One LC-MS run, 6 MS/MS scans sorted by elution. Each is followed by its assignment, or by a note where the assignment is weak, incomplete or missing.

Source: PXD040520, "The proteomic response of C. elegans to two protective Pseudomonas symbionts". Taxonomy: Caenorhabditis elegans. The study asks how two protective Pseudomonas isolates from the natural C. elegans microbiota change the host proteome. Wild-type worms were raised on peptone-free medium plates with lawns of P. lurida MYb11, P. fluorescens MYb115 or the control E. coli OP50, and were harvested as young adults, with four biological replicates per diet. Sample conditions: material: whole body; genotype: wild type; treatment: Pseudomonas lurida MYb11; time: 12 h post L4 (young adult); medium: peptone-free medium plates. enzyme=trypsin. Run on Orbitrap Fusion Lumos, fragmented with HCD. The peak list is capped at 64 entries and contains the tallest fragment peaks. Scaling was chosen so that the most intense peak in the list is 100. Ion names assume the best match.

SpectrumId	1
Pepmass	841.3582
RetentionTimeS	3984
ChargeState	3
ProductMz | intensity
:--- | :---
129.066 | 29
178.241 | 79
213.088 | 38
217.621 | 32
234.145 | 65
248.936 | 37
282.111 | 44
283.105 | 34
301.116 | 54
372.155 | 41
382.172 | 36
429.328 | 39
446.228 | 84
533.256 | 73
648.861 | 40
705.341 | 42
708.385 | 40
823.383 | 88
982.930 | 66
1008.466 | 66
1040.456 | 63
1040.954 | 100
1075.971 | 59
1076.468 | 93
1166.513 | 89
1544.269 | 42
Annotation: y_2 +SK 234.15 | y_4 +PD 446.23 | y_5 +S 533.26 | y_7 +TA 705.34 | y_10 +SSE 1008.47 | y_12 +GT 1166.51 | y_20^2 982.93 | y_21^2 +D 1040.46 | y_22^2 +A 1075.97 | b_2 +GA 129.07 | b_4 +GD 301.12 | b_5 +A 372.16 | b_4-H2O 283.11 | internal PD 213.09 | y_21^2+i 1040.95 | y_22^2+i 1076.47
Sequence: GAGDAADSSATTESLGTSSETASPDSK + a sodium ion in place of a proton (+21.982 Da) (site open)
Assignment confidence: 40%

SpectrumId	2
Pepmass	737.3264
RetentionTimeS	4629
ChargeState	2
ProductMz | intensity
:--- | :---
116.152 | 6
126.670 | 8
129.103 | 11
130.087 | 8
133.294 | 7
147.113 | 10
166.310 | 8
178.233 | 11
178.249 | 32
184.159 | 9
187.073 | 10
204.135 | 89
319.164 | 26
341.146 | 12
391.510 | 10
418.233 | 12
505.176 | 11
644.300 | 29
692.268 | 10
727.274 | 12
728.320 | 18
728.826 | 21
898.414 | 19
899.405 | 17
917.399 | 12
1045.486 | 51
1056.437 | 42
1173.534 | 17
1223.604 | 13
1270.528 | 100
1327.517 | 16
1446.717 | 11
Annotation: y_1 +K 147.11 | y_2 +G 204.14 | y_3 +D 319.16 | y_4 +V 418.23 | y_8 898.41 | y_9 +F 1045.49 | y_10 +Q 1173.53 | y_11^2 +N 644.30 | b_2 +GE 187.07 | b_6 727.27 | b_9 +TVE 1056.44 | b_11 +VD 1270.53 | y_1-H2O 129.10 | y_1-NH3 130.09 | parent-H2O^2 728.32 | parent-NH3^2 728.83
Sequence: GENQFETVEVDGK and a sodium ion in place of a proton (+21.982 Da), position not fixed by the fragments
Assignment confidence: 90%

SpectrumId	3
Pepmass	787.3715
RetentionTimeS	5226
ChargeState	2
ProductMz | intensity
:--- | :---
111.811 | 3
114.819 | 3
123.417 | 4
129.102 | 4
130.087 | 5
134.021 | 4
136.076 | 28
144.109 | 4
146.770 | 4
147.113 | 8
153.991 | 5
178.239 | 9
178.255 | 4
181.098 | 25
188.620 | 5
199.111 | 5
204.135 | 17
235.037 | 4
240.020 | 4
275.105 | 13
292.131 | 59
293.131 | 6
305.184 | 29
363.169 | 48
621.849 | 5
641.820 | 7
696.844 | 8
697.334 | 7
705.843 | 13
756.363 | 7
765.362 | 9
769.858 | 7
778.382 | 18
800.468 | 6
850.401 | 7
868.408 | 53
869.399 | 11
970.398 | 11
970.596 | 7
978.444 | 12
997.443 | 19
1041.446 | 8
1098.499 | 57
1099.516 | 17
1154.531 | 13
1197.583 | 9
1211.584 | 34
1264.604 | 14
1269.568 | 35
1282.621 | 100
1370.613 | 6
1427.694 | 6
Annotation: y_1 +K 147.11 | y_2 +G 204.14 | y_3 +T 305.18 | y_8 868.41 | y_9 +E 997.44 | y_10 +T 1098.50 | y_11 +L 1211.58 | y_12 +A 1282.62 | y_12^2 641.82 | y_13^2 +Q 705.84 | b_2 +YQ 292.13 | b_3 +A 363.17 | b_9 1041.45 | b_10 +L 1154.53 | b_11 +D 1269.57 | b_12 +T 1370.61 | y_1-H2O 129.10 | y_1-NH3 130.09 | y_8-H2O 850.40 | y_12-H2O 1264.60 | y_13-H2O^2 696.84 | y_13-NH3^2 697.33 | b_2-NH3 275.11 | imm(Y) 136.08
Sequence: YQALTEPSELDTGK plus a sodium ion in place of a proton (+21.982 Da), site not determined
Assignment confidence: 90%

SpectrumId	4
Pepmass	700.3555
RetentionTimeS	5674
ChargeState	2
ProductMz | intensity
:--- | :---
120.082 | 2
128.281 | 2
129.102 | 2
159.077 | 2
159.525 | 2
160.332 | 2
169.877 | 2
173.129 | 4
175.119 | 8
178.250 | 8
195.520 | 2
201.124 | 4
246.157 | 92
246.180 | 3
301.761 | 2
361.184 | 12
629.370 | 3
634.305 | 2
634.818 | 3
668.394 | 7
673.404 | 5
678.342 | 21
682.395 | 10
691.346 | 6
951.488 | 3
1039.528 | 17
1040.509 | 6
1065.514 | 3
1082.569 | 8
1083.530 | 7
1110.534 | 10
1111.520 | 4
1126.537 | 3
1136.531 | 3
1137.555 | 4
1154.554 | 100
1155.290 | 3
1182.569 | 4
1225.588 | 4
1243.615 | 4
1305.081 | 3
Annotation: none
Sequence: none found

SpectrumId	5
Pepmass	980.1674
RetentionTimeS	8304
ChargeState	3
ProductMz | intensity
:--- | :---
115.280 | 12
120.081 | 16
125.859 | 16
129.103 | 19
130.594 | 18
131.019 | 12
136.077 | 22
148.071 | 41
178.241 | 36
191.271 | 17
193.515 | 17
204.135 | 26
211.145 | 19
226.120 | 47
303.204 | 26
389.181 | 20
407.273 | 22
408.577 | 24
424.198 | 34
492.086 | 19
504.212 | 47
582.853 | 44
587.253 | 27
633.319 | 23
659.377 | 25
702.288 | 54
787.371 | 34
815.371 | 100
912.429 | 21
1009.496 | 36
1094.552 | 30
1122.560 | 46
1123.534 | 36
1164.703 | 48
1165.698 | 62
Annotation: y_2 +GK 204.14 | y_3 +V 303.20 | y_7 659.38 | y_12 1164.70 | y_12^2 582.85 | b_4 424.20 | b_5 +Y 587.25 | b_6 +D 702.29 | b_7 +L 815.37 | b_8 +P 912.43 | b_10 +PI 1122.56 | y_1-H2O 129.10 | a_7 787.37 | internal LP 211.15 | internal PQ 226.12 | internal PQY 389.18 | internal PQYD 504.21 | imm(Y) 136.08 | y_12+i 1165.70
Sequence: SAQHYDLPPIPQYDM[Oxidation]PPIVVGEAVVGK via the M+2 peak
Assignment confidence: 85%
Competing matches: SAQHYDLPPIP[Oxidation]QYDMPPIVVGEAVVGK via the M+2 peak 5%

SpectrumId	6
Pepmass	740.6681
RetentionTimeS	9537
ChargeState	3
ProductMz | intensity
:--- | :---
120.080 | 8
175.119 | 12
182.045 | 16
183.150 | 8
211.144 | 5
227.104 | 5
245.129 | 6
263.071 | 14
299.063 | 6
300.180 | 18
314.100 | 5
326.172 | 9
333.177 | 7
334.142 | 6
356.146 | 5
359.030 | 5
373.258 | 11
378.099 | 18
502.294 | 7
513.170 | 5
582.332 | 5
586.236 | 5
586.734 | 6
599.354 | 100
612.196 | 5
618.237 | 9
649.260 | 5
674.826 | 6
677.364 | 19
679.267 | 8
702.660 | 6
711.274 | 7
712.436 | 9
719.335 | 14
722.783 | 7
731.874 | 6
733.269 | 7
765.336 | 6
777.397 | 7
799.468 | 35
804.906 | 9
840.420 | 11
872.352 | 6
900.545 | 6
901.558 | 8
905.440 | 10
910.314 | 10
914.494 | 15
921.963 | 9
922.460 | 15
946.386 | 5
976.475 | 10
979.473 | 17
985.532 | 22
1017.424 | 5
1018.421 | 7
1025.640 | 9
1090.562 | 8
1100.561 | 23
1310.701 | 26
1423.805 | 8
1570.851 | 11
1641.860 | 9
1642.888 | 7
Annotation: none
Sequence: unassigned